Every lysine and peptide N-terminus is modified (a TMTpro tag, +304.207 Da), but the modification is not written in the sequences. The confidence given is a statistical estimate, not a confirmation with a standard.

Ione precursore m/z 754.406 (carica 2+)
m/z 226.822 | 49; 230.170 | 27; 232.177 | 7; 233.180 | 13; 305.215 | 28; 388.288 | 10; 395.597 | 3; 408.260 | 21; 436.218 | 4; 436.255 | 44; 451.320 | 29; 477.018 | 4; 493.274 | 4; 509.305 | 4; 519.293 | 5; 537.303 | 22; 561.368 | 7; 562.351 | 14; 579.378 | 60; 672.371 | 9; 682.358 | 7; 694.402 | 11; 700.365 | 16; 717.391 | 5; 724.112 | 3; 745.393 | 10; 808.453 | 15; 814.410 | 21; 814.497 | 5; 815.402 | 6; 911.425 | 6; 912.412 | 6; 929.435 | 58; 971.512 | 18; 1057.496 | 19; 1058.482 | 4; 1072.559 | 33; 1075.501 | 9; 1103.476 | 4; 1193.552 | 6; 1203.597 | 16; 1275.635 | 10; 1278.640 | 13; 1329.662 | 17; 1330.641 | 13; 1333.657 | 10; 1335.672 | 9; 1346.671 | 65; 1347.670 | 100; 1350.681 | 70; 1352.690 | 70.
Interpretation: MTYNDQK 99%
Modified residues: only the fixed ones
Formula: C53[13C]14H108N12[15N]4O20S
Calculated monoisotopic mass: 1506.7998 Da
Cleavages seen: 6 of 6
Peak assignments: 305.215 intact tag | 408.260 a1 | 436.255 b1 | 451.320 y1 | 509.305 a2 | 519.293 b2-H2O | 537.303 b2 | 561.368 y2-H2O | 562.351 y2-NH3 | 579.378 y2 | 672.371 a3 | 682.358 b3-H2O | 694.402 y3 | 700.365 b3 | 808.453 y4 | 814.410 b4 | 911.425 b5-H2O | 912.412 b5-NH3 | 929.435 b5 | 971.512 y5 | 1057.496 b6 | 1072.559 y6

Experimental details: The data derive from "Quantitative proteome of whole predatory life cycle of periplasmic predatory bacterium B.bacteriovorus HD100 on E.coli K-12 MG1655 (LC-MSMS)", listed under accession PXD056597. Organism: Bdellovibrio bacteriovorus HD100. Conditions of this sample: strain: HD100 and K-12 MG1655; material: cell pellet; genotype: wild type; medium: Ca/HEPES buffer. The digesting enzyme was trypsin. Instrument: Orbitrap Fusion Lumos.